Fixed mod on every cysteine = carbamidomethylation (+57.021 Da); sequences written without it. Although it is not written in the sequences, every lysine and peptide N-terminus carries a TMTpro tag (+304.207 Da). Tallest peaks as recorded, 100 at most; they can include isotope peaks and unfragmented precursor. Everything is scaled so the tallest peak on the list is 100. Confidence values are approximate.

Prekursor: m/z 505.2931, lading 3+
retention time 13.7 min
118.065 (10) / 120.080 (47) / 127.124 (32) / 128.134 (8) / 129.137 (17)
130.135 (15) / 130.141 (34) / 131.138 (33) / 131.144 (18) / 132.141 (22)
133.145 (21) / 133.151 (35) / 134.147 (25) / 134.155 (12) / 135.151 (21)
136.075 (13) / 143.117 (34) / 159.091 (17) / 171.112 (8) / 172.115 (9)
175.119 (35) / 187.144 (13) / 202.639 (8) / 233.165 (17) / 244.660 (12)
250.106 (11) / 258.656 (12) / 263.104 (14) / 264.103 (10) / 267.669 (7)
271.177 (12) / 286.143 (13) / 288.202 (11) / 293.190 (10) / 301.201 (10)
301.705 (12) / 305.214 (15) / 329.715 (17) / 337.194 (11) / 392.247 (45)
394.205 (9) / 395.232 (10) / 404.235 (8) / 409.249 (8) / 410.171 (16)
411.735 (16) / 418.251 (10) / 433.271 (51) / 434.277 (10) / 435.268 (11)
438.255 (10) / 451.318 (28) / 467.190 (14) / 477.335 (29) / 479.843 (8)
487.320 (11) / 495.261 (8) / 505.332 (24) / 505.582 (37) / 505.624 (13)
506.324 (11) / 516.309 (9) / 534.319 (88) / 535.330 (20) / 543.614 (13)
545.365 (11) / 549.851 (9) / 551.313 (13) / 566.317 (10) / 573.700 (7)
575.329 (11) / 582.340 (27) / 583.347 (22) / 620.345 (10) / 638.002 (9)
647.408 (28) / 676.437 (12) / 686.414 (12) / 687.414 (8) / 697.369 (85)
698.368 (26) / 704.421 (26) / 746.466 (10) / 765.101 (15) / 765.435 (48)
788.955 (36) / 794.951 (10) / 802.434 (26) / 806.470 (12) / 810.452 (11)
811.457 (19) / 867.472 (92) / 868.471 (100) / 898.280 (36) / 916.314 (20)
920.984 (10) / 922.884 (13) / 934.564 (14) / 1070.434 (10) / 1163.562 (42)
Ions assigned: 175.12 y1 +R, 288.20 y2 +L, 435.27 y3 +F, 582.34 y4 +F, 697.37 y5 +D, 810.45 y6 +L, 867.47 y7 +G, 433.27 b1 +Q, 534.32 b2 +T, 647.41 b3 +I, 704.42 b4 +G, 271.18 y2-NH3, 418.25 y3-NH3, 516.31 b2-H2O, 686.41 b4-H2O, 410.17 int DFF, 120.08 Imm-F, 305.21 tag ion, 127.12 reporter ion, 128.13 reporter ion, 129.14 reporter ion, 130.14 reporter ion, 130.14 reporter ion, 131.14 reporter ion, 131.14 reporter ion, 132.14 reporter ion, 133.15 reporter ion, 133.15 reporter ion, 134.15 reporter ion, 134.16 reporter ion, 135.15 reporter ion, 434.28 b1 13C, 687.41 b4-H2O 13C, 698.37 y5 13C, 868.47 y7 13C
Suggested sequence: QTIGLDFFLR
Certainty: 99%
PTMs: only the fixed ones | Calculated monoisotopic mass: 1512.8625 Da | Share of listed intensity explained: 50% | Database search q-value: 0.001 | Protein's organism: Homo sapiens | Measured neutral mass: 1512.857 Da

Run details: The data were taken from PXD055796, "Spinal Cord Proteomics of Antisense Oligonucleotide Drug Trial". Species: Homo sapiens. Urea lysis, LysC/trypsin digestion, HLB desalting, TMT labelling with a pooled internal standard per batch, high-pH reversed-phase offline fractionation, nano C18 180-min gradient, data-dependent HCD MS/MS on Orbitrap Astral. Conditions of this sample: run type: fraction series; material: spinal cord tissue; extract: high-pH reversed-phase peptide fraction; fraction: 24. The protease used was trypsin. Peptides were fragmented with HCD and the spectra were recorded on Orbitrap Astral.